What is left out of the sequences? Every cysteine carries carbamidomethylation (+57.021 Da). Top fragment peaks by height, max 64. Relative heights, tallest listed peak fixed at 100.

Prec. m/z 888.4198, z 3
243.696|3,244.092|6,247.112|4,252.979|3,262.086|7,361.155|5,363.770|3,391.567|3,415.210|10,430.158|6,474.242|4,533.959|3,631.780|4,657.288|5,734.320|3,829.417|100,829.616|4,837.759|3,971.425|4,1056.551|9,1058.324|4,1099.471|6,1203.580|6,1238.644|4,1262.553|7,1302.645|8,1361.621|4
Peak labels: 829.417 y7 | 415.210 y7 2+ | 1056.551 y9 | 1302.645 y11 | 1262.553 b10 | 262.086 internal M[+15.9949]N | 1099.471 b9 | 430.158 b4 | 244.092 b2 | 1203.580 y10 | 361.155 internal VM[+15.9949]N | 657.288 b6 | 474.242 internal VM[+15.9949]NI | 1361.621 b11 | 247.112 internal VM[+15.9949] | 971.425 b8 | 1238.644 y11-CH4SO
Top hit: NEGEVQWQQYVVM[+15.9949]NIPENNISR
Probability correct: 90%
Modifications: oxidation on M13
Elemental formula: C114H175N33O39S
Bonds covered: 10 of 21
From protein: Phosphatidylethanolamine-binding protein (RvY_15986-1, A0A1D1W3J2)
Organism: Ramazzottius varieornatus

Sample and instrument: Species in the dataset: Ramazzottius varieornatus and Hypsibius exemplaris. Sample conditions: material: storage cells; treatment: starved 48 h. Digestion of the proteins employed trypsin. Instrument = Orbitrap Exploris 480; fragmentation = HCD.